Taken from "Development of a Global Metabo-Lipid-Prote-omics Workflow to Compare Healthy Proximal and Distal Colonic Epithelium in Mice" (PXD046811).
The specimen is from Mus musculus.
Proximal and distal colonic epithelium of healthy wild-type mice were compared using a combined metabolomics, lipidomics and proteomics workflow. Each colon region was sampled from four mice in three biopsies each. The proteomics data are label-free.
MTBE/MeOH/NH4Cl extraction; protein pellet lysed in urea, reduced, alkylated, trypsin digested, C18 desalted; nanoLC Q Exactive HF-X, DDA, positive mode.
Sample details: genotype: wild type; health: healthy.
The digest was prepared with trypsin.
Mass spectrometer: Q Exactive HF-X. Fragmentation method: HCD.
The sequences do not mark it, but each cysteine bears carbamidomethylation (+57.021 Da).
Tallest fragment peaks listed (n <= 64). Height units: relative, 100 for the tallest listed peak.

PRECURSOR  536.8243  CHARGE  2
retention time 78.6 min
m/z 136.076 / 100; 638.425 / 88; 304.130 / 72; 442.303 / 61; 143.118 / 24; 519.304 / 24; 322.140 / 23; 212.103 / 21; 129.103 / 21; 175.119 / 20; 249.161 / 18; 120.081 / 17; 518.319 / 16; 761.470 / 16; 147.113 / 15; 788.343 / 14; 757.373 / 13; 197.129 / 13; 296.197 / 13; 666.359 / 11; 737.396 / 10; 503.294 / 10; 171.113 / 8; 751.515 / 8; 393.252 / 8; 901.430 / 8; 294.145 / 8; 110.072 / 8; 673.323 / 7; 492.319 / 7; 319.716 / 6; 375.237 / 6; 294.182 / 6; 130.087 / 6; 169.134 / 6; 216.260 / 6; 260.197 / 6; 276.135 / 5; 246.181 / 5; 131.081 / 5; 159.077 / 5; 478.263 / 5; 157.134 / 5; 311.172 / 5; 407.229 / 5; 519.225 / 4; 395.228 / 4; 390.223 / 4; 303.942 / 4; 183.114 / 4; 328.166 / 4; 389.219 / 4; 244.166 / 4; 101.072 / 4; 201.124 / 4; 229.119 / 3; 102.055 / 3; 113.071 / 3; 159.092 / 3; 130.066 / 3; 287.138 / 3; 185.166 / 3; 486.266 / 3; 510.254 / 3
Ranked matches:
1) GTYIPVPVVK - 99%
Molecular formula: C52H85N11O13; Theoretical neutral mass: 1071.6328 Da; Precursor error: +1.1 ppm; Backbone bonds with an ion: 6 of 9; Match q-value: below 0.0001; Precursor neutral mass: 1071.634 Da; Order not fixed by the main ion series: G1-T2, P5-V6, P7-V8
Ion assignments: y1-H2O = 129.10, y1-NH3 = 130.09, a2 = 131.08, Y immonium = 136.08, y1 = 147.11, b2 = 159.08, internal PV-CO = 169.13, internal PV = 197.13, y2 = 246.18, a3 = 294.15, internal PVP = 294.18, internal VPV = 296.20, b3-H2O = 304.13, y6²⁺ = 319.72, b3 = 322.14, internal PVPV = 393.25, y4 = 442.30, internal PVPVV = 492.32, y6 = 638.43, y7 = 751.52
Likely interfering peptide: KLEAAEDIAYQLSR/3 at m/z 536.29, with y1 = 175.12, y3 = 375.24, y4 = 503.29, y5 = 666.36, y6 = 737.40, b7 = 757.37